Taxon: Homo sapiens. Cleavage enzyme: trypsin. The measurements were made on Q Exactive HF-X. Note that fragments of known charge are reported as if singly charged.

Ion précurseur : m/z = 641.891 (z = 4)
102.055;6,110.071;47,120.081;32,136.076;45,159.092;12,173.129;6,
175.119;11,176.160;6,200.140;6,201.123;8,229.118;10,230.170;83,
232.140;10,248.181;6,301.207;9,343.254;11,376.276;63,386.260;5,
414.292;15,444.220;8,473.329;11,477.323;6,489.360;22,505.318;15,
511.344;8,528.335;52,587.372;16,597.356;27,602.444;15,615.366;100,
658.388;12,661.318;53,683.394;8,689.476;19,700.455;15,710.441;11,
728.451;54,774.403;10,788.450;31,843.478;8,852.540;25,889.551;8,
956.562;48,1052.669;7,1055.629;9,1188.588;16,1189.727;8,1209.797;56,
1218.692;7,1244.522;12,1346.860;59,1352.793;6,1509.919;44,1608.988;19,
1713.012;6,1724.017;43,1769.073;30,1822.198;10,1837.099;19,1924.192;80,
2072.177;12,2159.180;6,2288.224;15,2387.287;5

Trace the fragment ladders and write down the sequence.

The precursor appears at m/z 641.891 with charge 4+; its neutral mass is 2563.535 Da.

y-ion series, C-terminus onward, starting at 19.018 (water plus a proton):
y1 376.276: +357.258 = K(+229.16)
y2 489.360: +113.084 = L/I
y3 602.444: +113.084 = L/I
y4 689.476: +87.032 = S
y5 852.540: +163.064 = Y
y6 1209.797: +357.257 = K(+229.16)
y7 1346.860: +137.063 = H
y8 1509.919: +163.059 = Y
y9 1608.988: +99.069 = V
y10 1724.017: +115.029 = D
y11 1837.099: +113.082 = L/I
From the last y ion to the intact peptide (MH+): 727.44 = a gap, not read here

b series, read from the N-terminus, starting from a proton (1.007):
b1 301.207: +300.200 = A with the terminal +229.16
b2 414.292: +113.085 = L/I
b3 528.335: +114.043 = N
b4 615.366: +87.031 = S
b5 728.451: +113.085 = L/I
b7 956.562: +228.111 = a mass that would fit D + L/I, or E + V, or M + P
b8 1055.629: +99.067 = V
b9 1218.692: +163.063 = Y
b11 1713.012: +494.320 = a mass that would fit H + K(+229.16)

Sequence matched: [TMT6plex]-ALNSIIDVYHK[TMT6plex]YSLIK[TMT6plex] (theoretical mass 2563.535 Da). The mass differences alone cannot distinguish L from I.

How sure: 0.99
Interpreted peaks: imm H at 110.071; imm Y at 136.076; internal SI-28 at 173.129; internal SI at 201.123; internal ID at 229.118; whole tag at 230.170; b1 at 301.207; y1 at 376.276; b2 at 414.292; y2 at 489.360; b3 at 528.335; a4 at 587.372; b4-18 at 597.356; y3 at 602.444; b4 at 615.366; internal YHK[TMT6plex] at 658.388; y4 at 689.476; a5 at 700.455; b5-18 at 710.441; b5 at 728.451; y5 at 852.540; b7 at 956.562; b8 at 1055.629; y6 at 1209.797; b9 at 1218.692; y7 at 1346.860; y8 at 1509.919; y9 at 1608.988; b11 at 1713.012; y10 at 1724.017; y11 at 1837.099